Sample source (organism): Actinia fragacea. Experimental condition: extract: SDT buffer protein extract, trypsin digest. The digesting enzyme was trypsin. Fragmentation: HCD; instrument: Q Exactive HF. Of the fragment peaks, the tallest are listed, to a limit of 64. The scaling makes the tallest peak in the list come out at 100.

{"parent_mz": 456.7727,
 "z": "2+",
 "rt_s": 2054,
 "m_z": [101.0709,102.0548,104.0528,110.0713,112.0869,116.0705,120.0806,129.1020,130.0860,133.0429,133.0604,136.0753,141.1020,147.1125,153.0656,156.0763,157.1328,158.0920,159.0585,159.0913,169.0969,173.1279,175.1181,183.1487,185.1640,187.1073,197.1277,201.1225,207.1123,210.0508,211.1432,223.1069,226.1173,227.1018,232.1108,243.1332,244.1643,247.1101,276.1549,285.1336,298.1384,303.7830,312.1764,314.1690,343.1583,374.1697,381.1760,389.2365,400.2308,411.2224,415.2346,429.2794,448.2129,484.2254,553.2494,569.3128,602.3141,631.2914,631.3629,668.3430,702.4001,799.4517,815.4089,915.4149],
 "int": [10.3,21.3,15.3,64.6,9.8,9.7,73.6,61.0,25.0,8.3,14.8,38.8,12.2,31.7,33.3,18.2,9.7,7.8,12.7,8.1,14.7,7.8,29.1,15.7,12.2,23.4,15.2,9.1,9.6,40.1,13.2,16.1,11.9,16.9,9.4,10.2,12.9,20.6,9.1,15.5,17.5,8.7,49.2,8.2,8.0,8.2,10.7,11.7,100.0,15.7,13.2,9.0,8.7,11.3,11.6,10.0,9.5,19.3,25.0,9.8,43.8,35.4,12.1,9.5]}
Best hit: LPAEILEK
Match probability: 0.99
Modified residues: none
Monoisotopic mass: 911.5328 Da
Explained intensity: 34%
Cleavages seen: 7 of 7
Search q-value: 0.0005
Protein match: Nucleolar protein 7-like (LOC116293365, A0A6P8HVG2)
Position in protein: 115-122
Stretches of unproven order: none
What each peak is: y7^2 = 400.2308 | y1-18 = 129.1020 | y6 = 702.4001 | y7 = 799.4517 | y1 = 147.1125 | y1-17 = 130.0860 | y5 = 631.3629 | immonium E = 102.0548 | PAE internal = 298.1384 | b4 = 411.2224 | a2 = 183.1487 | b2 = 211.1432 | y3 = 389.2365 | y2 = 276.1549 | AEI internal = 314.1690